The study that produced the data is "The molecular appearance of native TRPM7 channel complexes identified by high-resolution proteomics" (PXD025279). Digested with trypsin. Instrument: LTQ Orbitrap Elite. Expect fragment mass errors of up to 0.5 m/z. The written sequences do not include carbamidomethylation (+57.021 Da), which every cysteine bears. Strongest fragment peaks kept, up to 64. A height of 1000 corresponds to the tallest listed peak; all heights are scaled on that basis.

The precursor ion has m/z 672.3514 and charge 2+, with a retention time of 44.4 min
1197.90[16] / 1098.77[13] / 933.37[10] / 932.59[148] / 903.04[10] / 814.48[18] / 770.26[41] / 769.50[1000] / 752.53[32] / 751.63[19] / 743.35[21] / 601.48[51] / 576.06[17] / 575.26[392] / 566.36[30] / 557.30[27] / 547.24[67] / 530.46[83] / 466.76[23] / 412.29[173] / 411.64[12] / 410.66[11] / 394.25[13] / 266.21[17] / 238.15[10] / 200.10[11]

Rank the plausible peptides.
#1 (-17.03)-QTAQYPAANGLVK - high

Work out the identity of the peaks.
{"b3-H2O": 266.21, "b4-H2O": 394.25, "b4": 412.29, "y9(2+)": 466.76, "y5": 530.46, "a5": 547.24, "b5-H2O": 557.30, "y11(2+)": 566.36, "b5": 575.26, "b5 iso1": 576.06, "y6": 601.48, "b7": 743.35, "y8-NH3": 752.53, "y8": 769.50, "b8": 814.48, "y9": 932.59}

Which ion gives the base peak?
That peak, m/z 769.50, is y8: the last 8 residues (PAANGLVK), charge 1+.

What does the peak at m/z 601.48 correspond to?
The signal at m/z 601.48 corresponds to y6, namely the last 6 residues (ANGLVK), charge 1+.